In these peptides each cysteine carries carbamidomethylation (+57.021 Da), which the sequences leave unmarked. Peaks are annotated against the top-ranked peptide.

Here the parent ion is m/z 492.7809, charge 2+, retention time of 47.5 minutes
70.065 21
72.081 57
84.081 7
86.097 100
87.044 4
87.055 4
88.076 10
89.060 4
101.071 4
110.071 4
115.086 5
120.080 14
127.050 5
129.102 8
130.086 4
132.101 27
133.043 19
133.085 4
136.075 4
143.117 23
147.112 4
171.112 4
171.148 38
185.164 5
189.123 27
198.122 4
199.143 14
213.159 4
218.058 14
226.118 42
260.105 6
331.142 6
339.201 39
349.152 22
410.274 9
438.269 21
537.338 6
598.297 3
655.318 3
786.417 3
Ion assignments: 132.101 = y1, 189.123 = y2, 349.152 = y3, 786.417 = y7, 199.143 = b2, 537.338 = b5, 171.112 = y2-H2O, 331.142 = y3-H2O, 171.148 = a2, 185.164 = internal-LV-CO, 198.122 = internal-PQ-CO, 213.159 = internal-LV, 218.058 = internal-CG, 226.118 = internal-PQ, 260.105 = internal-VC, 339.201 = internal-PQL, 438.269 = internal-VPQL, 598.297 = internal-PQLVC, 655.318 = internal-PQLVCG, 70.065 = immonium P, 72.081 = immonium V, 86.097 = immonium L/I, 101.071 = immonium Q, 133.043 = immonium C(cam)
Matches:
  VVPQLVCGL - 0.99
Chemical formula: C44H77N11O12S
Calculated monoisotopic mass: 983.5474 Da
Error: -0.1 ppm
Intensity explained: 81%
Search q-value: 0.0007
Peptide ends: one end was not made by the enzyme

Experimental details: Recorded for this sample: material: lung. Digestion enzyme: trypsin. Fragmentation: HCD.